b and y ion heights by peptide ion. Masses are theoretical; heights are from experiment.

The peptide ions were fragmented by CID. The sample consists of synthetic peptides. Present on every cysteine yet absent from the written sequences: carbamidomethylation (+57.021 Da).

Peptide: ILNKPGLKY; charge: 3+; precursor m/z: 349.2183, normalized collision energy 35
182.081 27 y(1)
212.134 1 y(3)^2
227.175 17 b(2)
235.160 3 b(4)^2
240.644 1 y(4)^2
289.171 5 y(5)^2
310.176 1 y(2)
312.197 2 b(6)^2
353.218 1 y(6)^2
410.240 93 y(7)^2
423.260 3 y(3)
466.782 100 y(8)^2
469.313 2 b(4)
480.282 2 y(4)
566.366 1 b(5)
577.334 6 y(5)
623.388 1 b(6)
705.429 1 y(6)
736.472 1 b(7)
819.472 1 y(7)

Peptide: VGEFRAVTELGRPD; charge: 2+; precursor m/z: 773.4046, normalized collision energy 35
231.098 5 y(2)
286.140 1 b(3)
380.211 1 b(7)^2
387.199 2 y(3)
394.201 1 y(7)^2
433.208 1 b(4)
443.735 1 y(8)^2
444.220 4 y(4)
479.254 1 y(9)^2
495.256 2 b(9)^2
557.304 39 y(5)
580.309 1 b(11)^2
589.309 8 b(5)
630.838 78 y(11)^2
658.359 100 b(12)^2
660.346 6 b(6)
686.347 7 y(6)
706.886 17 b(13)^2
723.870 5 y(13)^2
759.415 6 b(7)
787.394 12 y(7)
860.462 4 b(8)
886.463 10 y(8)
957.500 25 y(9)
989.505 35 b(9)
1102.589 9 b(10)
1113.601 1 y(10)
1159.611 7 b(11)
1260.670 1 y(11)
1315.712 1 b(12)
1389.712 1 y(12)
1412.765 1 b(13)
1446.734 1 y(13)

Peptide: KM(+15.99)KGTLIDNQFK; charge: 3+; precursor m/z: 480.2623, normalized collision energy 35
147.113 3 y(1)
231.131 1 b(4)^2
276.138 4 b(2)
281.655 1 b(5)^2
294.181 5 y(2)
326.158 5 y(5)^2
338.197 9 b(6)^2
382.701 19 y(6)^2
394.739 29 b(7)^2
404.233 5 b(3)
422.240 14 y(3)
439.243 5 y(7)^2
452.252 51 b(8)^2
461.254 16 b(4)
489.766 1 y(8)^2
509.273 2 b(9)^2
518.277 3 y(9)^2
536.283 29 y(4)
562.302 6 b(5)
573.303 7 b(10)^2
582.325 4 y(10)^2
646.837 12 b(11)^2
651.310 100 y(5)
655.842 23 y(11)^2
675.386 11 b(6)
764.394 22 y(6)
788.470 2 b(7)
877.478 1 y(7)
903.497 1 b(8)
978.525 1 y(8)
1035.547 1 y(9)
1145.598 1 b(10)
1163.642 1 y(10)
1292.667 1 b(11)

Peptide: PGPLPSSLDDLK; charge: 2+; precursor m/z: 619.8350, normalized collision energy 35
252.134 6 b(3)
260.197 18 y(2)
365.218 17 b(4)
375.224 5 y(3)
389.203 1 y(7)^2
437.729 4 y(8)^2
462.271 2 b(5)
490.251 2 y(4)
494.271 1 y(9)^2
542.798 20 y(10)^2
549.303 1 b(6)
571.309 6 y(11)^2
603.335 1 y(5)
636.335 1 b(7)
690.367 2 y(6)
749.419 1 b(8)
777.399 3 y(7)
864.446 10 b(9)
874.452 100 y(8)
979.473 47 b(10)
987.536 3 y(9)
1084.589 7 y(10)
1092.557 3 b(11)
1141.610 5 y(11)

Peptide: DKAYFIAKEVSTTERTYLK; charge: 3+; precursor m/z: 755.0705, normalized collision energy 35
244.129 3 b(2)
260.197 1 y(2)
313.153 1 b(5)^2
315.166 3 b(3)
340.708 1 y(5)^2
405.213 1 b(7)^2
405.229 1 y(6)^2
423.260 1 y(3)
455.753 1 y(7)^2
469.261 1 b(8)^2
478.230 5 b(4)
506.277 1 y(8)^2
524.308 2 y(4)
533.782 1 b(9)^2
549.793 2 y(9)^2
583.316 2 b(10)^2
599.327 8 y(10)^2
625.298 5 b(5)
663.849 6 y(11)^2
677.356 1 b(12)^2
680.409 6 y(5)
727.880 11 b(13)^2
727.896 11 y(12)^2
738.382 15 b(6)
763.415 6 y(13)^2
792.401 2 b(14)^2
809.419 6 b(7)
809.452 6 y(6)
819.957 25 y(14)^2
870.452 2 b(15)^2
893.491 49 y(15)^2
910.499 6 y(7)
920.976 3 b(16)^2
937.514 6 b(8)
975.023 80 y(16)^2
1002.507 14 b(17)^2
1010.541 100 y(17)^2
1011.547 33 y(8)
1059.049 22 b(18)^2
1066.557 2 b(9)
1074.589 1 y(18)^2
1098.579 6 y(9)
1165.625 1 b(10)
1197.647 3 y(10)
1252.657 1 b(11)
1326.690 2 y(11)
1353.705 1 b(12)
1454.753 1 b(13)
1454.785 1 y(12)
1525.822 1 y(13)
1583.795 1 b(14)

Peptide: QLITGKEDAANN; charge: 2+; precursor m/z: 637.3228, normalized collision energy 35
242.150 25 b(2)
247.104 21 y(2)
318.141 11 y(3)
355.234 41 b(3)
389.178 8 y(4)
409.686 1 y(8)^2
443.237 1 b(8)^2
456.282 12 b(4)
460.209 15 y(9)^2
504.205 9 y(5)
513.303 11 b(5)
514.275 11 b(10)^2
516.751 15 y(10)^2
571.296 89 b(11)^2
573.293 10 y(11)^2
641.398 1 b(6)
761.342 7 y(7)
770.441 3 b(7)
818.364 53 y(8)
885.468 7 b(8)
919.412 100 y(9)
956.505 12 b(9)
1027.542 24 b(10)
1032.496 49 y(10)
1141.585 4 b(11)
1145.580 1 y(11)

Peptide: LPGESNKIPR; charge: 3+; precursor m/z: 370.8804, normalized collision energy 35
136.589 1 y(2)^2
175.119 1 y(1)
193.132 1 y(3)^2
211.144 2 b(2)
257.179 1 y(4)^2
268.166 1 b(3)
272.172 4 y(2)
314.200 1 y(5)^2
357.716 1 y(6)^2
363.693 1 b(7)^2
385.256 2 y(3)
397.208 1 b(4)
420.235 1 b(8)^2
422.238 1 y(7)^2
450.749 29 y(8)^2
484.240 1 b(5)
499.275 100 y(9)^2
513.351 1 y(4)
598.283 1 b(6)
627.394 1 y(5)
714.426 1 y(6)
726.378 1 b(7)
839.462 1 b(8)
843.468 1 y(7)
900.490 1 y(8)